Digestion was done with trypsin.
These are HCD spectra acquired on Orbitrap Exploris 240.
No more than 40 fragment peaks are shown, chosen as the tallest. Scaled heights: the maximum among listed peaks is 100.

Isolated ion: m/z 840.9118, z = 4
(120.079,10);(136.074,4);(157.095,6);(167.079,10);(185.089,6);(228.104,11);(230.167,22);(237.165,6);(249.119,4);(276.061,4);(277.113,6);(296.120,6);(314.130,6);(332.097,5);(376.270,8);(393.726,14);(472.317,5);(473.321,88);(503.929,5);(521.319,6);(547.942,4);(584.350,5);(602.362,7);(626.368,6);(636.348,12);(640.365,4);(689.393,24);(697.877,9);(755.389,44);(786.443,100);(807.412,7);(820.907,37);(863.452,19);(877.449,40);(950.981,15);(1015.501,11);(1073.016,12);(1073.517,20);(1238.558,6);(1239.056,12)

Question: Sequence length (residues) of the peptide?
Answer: The peptide is 23 residues long.

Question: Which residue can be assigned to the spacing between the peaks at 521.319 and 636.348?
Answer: A residue mass of 115.027, that of aspartate (D), matches the observed gap of 115.029.

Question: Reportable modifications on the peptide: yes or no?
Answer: Yes, the peptide is modified: a TMT 6/10/11-plex tag on K2, a TMT 6/10/11-plex tag on K7, carbamidomethylation on C15 and a TMT 6/10/11-plex tag on K23.

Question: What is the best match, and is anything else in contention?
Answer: YK(tmt)DSAQK(tmt)DDMIFEDC(cam)GNVPSEPK(tmt) (confidence 99%)

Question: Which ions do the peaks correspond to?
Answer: [(376.270, "y1+"), (473.321, "y2+"), (237.165, "y2++"), (602.362, "y3+"), (689.393, "y4+"), (786.443, "y5+"), (393.726, "y5++"), (521.319, "b2+"), (636.348, "b3+"), (640.365, "b7++"), (697.877, "b8++"), (755.389, "b9++"), (503.929, "b9+++"), (820.907, "b10++"), (877.449, "b11++"), (950.981, "b12++"), (1015.501, "b13++"), (1073.016, "b14++"), (1238.558, "b17++"), (584.350, "y3-H2O+"), (157.095, "internal-PS-CO"), (167.079, "internal-PS-H2O"), (185.089, "internal-PS"), (249.119, "internal-FE-CO"), (276.061, "internal-DC(cam)"), (277.113, "internal-FE"), (296.120, "internal-PSE-H2O"), (314.130, "internal-PSE"), (332.097, "internal-C(cam)GN"), (120.079, "imm F"), (136.074, "imm Y"), (230.167, "tag ion"), (1073.517, "b14++ M+1"), (1239.056, "b17++ M+1")]

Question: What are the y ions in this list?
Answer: y1, y2, y3, y4 and y5.

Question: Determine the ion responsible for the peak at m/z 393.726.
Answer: The peak at m/z 393.726 is the ion y5++, which here means the last 5 residues (PSEPK), charge 2+.

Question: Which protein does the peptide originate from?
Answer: Sodium/potassium-transporting ATPase subunit beta-1 (Atp1b1, P14094), residues 112 to 134.